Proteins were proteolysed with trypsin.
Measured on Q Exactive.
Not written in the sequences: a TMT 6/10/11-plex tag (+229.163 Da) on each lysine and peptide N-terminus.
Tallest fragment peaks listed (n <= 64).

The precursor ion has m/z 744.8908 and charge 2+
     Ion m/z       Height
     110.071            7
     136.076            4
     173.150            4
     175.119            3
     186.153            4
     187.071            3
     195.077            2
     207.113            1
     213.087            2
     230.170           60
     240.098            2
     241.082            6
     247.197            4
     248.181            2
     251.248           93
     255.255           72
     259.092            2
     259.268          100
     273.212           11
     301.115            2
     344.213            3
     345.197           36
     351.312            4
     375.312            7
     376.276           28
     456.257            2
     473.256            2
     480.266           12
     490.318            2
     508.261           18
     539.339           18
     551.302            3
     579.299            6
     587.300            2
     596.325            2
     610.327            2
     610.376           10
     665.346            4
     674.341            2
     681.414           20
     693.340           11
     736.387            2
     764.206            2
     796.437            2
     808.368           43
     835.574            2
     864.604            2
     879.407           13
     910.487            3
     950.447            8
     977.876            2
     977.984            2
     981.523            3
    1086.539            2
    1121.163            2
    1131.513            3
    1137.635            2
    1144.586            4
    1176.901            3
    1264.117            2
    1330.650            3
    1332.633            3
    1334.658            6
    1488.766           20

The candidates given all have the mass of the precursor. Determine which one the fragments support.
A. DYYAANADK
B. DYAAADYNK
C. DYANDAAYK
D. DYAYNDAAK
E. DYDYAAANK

Answer: C
Tally of matched b and y ions: 5 for A, 8 for B, 15 for C, 7 for D and 6 for E.

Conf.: very high
Peak labels: tag ion at 230.170, b5 at 808.368, b1 at 345.197, y1 at 376.276, parent at 1488.766, y4 at 681.414, b2 at 508.261, y2 at 539.339, b6 at 879.407, a2 at 480.266, b4 at 693.340, y3 at 610.376, b7 at 950.447, b3 at 579.299, y8 at 1144.586, a4 at 665.346, immonium Y at 136.076, y7 at 981.523, y6 at 910.487, a3 at 551.302, internal AND at 301.115, y5 at 796.437